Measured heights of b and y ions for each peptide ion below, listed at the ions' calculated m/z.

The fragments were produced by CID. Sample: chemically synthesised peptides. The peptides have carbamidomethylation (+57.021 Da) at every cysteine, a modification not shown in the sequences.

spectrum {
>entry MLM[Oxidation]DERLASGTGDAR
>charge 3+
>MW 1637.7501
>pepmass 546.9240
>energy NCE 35
mass	Rel. Int. %	label
175.119	3	y1
245.132	9	b2
246.156	33	y2
332.156	1	y7²⁺
361.183	2	y3
392.167	5	b3
396.673	4	b6²⁺
418.204	12	y4
453.215	13	b7²⁺
488.733	26	b8²⁺
502.268	4	y10²⁺
507.194	8	b4
519.252	9	y5
532.249	4	b9²⁺
560.760	3	b10²⁺
566.789	15	y11²⁺
576.274	17	y6
611.284	13	b11²⁺
624.302	22	y12²⁺
636.237	2	b5
663.306	34	y7
697.308	100	b13²⁺
732.827	7	b14²⁺
734.343	6	y8
754.362	16	y14²⁺
792.338	2	b6
847.427	1	y9
905.422	3	b7
976.459	8	b8
1063.491	2	b9
}

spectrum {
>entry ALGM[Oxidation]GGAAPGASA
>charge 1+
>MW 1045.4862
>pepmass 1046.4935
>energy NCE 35
mass	Rel. Int. %	label
402.198	27	y5
473.235	17	y6
503.228	1	b6
544.273	1	y7
574.265	9	b7
601.294	2	y8
645.302	100	b8
658.315	7	y9
742.355	3	b9
799.377	9	b10
805.351	2	y10
862.372	23	y11
870.414	69	b11
957.446	41	b12
}

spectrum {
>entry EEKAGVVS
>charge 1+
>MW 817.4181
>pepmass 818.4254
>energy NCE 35
mass	Rel. Int. %	label
387.187	5	b3
458.225	11	b4
515.246	10	b5
560.340	30	y6
614.314	65	b6
689.383	16	y7
713.383	100	b7
}

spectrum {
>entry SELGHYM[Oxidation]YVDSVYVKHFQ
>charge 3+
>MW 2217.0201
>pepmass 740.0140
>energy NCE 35
mass	Rel. Int. %	label
217.082	2	b2
294.145	6	y2
329.687	2	y5²⁺
330.166	4	b3
411.219	17	y6²⁺
417.676	2	b7²⁺
431.204	17	y3
460.753	4	y7²⁺
499.208	12	b8²⁺
504.269	29	y8²⁺
524.246	10	b5
548.742	10	b9²⁺
559.299	23	y4
561.783	12	y9²⁺
606.255	25	b10²⁺
611.317	13	y10²⁺
649.772	25	b11²⁺
658.367	46	y5
687.310	25	b6
692.848	6	y11²⁺
699.306	12	b12²⁺
766.366	8	y12²⁺
780.837	8	b13²⁺
821.430	100	y6
830.372	8	b14²⁺
834.345	21	b7
847.898	23	y13²⁺
894.419	4	b15²⁺
916.427	21	y14²⁺
920.499	12	y7
944.938	52	y15²⁺
962.949	10	b16²⁺
997.408	29	b8
1001.480	25	y16²⁺
1007.531	15	y8
1036.483	37	b17²⁺
1096.477	21	b9
1122.558	23	y9
1211.504	17	b10
1221.626	2	y10
1298.536	10	b11
1397.604	10	b12
}

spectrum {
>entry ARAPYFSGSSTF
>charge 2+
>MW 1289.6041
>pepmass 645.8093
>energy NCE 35
mass	Rel. Int. %	label
228.146	9	b2
267.134	27	y2
299.183	11	b3
354.166	9	y3
441.198	5	y4
469.230	23	b9²⁺
498.219	16	y5
512.746	5	b10²⁺
559.299	52	b5
563.270	100	b11²⁺
585.251	59	y6
610.291	7	y11²⁺
706.367	77	b6
732.320	34	y7
793.399	36	b7
850.421	16	b8
937.453	48	b9
992.436	16	y9
1024.485	50	b10
1063.473	20	y10
1125.532	20	b11
}

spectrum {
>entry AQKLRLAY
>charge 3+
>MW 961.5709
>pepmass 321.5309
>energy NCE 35
mass	Rel. Int. %	label
182.081	39	y1
200.103	17	b2
253.118	3	y2
261.655	3	y4²⁺
299.195	5	b5²⁺
355.737	10	b6²⁺
382.245	29	y6²⁺
391.256	100	b7²⁺
446.274	24	y7²⁺
522.303	1	y4
}

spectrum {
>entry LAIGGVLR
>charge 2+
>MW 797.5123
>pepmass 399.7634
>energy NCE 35
mass	Rel. Int. %	label
175.119	3	y1
185.128	46	b2
288.203	4	y2
298.213	17	b3
307.703	52	y6²⁺
343.221	1	y7²⁺
355.234	9	b4
387.271	4	y3
412.255	1	b5
444.293	20	y4
501.314	68	y5
511.324	2	b6
614.398	100	y6
624.408	3	b7
685.436	7	y7
}

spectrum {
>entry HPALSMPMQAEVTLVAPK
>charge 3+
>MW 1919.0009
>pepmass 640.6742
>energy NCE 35
mass	Rel. Int. %	label
235.119	2	b2
244.166	11	y2
315.203	28	y3
367.686	5	b7²⁺
414.271	10	y4
419.240	2	b4
433.207	3	b8²⁺
464.279	3	y9²⁺
497.236	11	b9²⁺
506.272	1	b5
527.355	10	y5
528.308	7	y10²⁺
532.754	13	b10²⁺
597.276	25	b11²⁺
628.403	22	y6
646.810	2	b12²⁺
697.334	15	b13²⁺
727.471	17	y7
753.876	23	b14²⁺
803.410	100	b15²⁺
838.929	52	b16²⁺
843.452	2	y16²⁺
856.514	16	y8
865.406	5	b8
887.455	1	b17²⁺
927.551	15	y9
993.464	3	b9
1055.609	3	y10
1064.502	1	b10
}

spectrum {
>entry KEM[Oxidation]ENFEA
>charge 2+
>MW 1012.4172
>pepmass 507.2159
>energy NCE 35
mass	Rel. Int. %	label
219.098	3	y2
366.166	3	y3
398.171	8	b6²⁺
405.180	3	b3
462.692	100	b7²⁺
480.209	2	y4
534.223	2	b4
609.251	1	y5
648.266	6	b5
795.334	16	b6
924.377	10	b7
}

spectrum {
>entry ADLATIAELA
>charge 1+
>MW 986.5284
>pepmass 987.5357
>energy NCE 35
mass	Rel. Int. %	label
585.324	9	b6
617.350	1	y6
656.361	7	b7
785.404	38	b8
898.488	100	b9
}

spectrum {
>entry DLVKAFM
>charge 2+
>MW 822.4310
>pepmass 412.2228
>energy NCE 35
mass	Rel. Int. %	label
150.058	11	y1
229.118	45	b2
264.163	2	b5²⁺
297.127	5	y2
298.167	3	y5²⁺
328.187	15	b3
337.697	6	b6²⁺
354.709	4	y6²⁺
368.164	7	y3
456.282	2	b4
496.259	26	y4
527.319	2	b5
595.327	100	y5
674.387	21	b6
}

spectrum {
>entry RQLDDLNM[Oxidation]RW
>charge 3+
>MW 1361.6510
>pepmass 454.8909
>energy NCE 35
mass	Rel. Int. %	label
205.097	23	y1
254.620	7	y3²⁺
257.143	5	b4²⁺
285.167	7	b2
311.642	60	y4²⁺
314.656	7	b5²⁺
361.198	18	y2
368.184	23	y5²⁺
371.198	54	b6²⁺
398.251	14	b3
425.697	9	y6²⁺
428.220	56	b7²⁺
483.211	4	y7²⁺
501.737	21	b8²⁺
508.234	49	y3
513.278	12	b4
539.753	5	y8²⁺
579.788	28	b9²⁺
603.782	5	y9²⁺
622.277	100	y4
628.305	75	b5
735.361	2	y5
741.389	23	b6
}

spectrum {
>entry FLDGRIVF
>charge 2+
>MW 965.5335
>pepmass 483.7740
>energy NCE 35
mass	Rel. Int. %	label
166.086	16	y1
261.160	31	b2
265.155	4	y2
351.700	1	b6²⁺
376.187	8	b3
378.239	2	y3
401.235	31	b7²⁺
410.240	3	y7²⁺
433.208	3	b4
589.309	3	b5
591.361	11	y5
702.393	9	b6
706.388	100	y6
801.462	44	b7
819.472	4	y7
}